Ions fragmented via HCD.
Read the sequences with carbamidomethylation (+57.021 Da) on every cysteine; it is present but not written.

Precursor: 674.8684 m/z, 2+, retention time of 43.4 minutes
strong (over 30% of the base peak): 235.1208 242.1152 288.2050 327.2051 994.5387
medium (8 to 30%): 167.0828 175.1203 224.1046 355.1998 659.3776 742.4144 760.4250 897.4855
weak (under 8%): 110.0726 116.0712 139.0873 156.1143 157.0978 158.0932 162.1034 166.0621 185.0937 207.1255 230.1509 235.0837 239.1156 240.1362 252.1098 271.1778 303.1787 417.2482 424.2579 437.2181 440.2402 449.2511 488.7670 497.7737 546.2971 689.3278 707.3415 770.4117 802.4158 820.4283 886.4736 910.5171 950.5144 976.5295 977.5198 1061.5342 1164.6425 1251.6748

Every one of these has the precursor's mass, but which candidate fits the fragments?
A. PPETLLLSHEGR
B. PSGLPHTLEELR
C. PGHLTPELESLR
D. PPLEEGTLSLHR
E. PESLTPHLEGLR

PSGLPHTLEELR, labeled B. Count of matched b and y ions: 2 for A, 16 for B, 4 for C, 2 for D and 4 for E.

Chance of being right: 99%
Fragment assignments: Imm-H (110.0726), a2 (157.0978), y1-NH3 (158.0932), b2-H2O (167.0828), y1 (175.1203), b2 (185.0937), int. PH-CO (207.1255), b3-H2O (224.1046), int. PH (235.1208), int. HT (239.1156), b3 (242.1152), y2-NH3 (271.1778), y2 (288.2050), a4 (327.2051), b4 (355.1998), y3 (417.2482), y7-H2O++ (440.2402), y7++ (449.2511), y8-H2O++ (488.7670), y8++ (497.7737), y4 (546.2971), y5 (659.3776), int. PHTLEE (707.3415), y6-H2O (742.4144), y6 (760.4250), y7 (897.4855), y8-H2O (976.5295), y8-NH3 (977.5198), y8 (994.5387), b10 (1061.5342), y10 (1164.6425), y11 (1251.6748)